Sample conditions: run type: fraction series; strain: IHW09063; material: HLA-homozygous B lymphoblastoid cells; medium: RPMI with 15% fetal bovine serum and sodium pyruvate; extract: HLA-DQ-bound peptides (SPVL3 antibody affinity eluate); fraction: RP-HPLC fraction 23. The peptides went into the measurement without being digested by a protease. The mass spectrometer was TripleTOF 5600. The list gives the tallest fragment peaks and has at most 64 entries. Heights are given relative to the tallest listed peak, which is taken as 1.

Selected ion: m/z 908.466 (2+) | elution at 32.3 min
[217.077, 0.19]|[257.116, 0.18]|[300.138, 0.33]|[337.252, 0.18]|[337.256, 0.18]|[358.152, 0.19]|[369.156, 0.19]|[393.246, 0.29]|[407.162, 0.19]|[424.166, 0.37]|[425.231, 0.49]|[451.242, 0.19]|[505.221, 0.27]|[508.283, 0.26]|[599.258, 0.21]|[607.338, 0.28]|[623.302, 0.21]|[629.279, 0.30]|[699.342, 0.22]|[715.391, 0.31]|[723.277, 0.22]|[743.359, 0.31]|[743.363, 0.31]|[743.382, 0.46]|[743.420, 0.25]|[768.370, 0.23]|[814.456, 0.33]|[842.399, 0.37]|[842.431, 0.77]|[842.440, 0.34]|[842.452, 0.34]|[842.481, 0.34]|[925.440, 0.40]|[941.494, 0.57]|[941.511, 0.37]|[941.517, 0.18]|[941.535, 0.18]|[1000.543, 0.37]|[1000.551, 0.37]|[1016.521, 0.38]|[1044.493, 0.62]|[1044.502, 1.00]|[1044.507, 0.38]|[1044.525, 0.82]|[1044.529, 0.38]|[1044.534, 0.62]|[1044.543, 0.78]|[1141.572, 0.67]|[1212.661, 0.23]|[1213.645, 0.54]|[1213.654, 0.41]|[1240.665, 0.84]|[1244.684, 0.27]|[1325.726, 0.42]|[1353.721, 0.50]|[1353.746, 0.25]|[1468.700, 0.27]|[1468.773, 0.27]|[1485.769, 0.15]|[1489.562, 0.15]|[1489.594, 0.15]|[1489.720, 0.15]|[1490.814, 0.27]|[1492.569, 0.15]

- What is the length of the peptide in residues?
  Residues: 17.

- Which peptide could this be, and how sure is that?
  IGRDETAVVCPVIDTID
Assignment confidence: 0.99

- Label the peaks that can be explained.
  b12 (1240.67); b11 (1141.57); b13 (1353.72); a13 (1325.73); b10 (1044.51); a10 (1016.52); b9 (941.51); b8 (842.44); a8 (814.46); b7 (743.36); b14 (1468.77); a12 (1212.66); y14 (1489.72)

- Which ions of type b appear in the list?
  b7, b8, b9, b10, b11, b12, b13 and b14.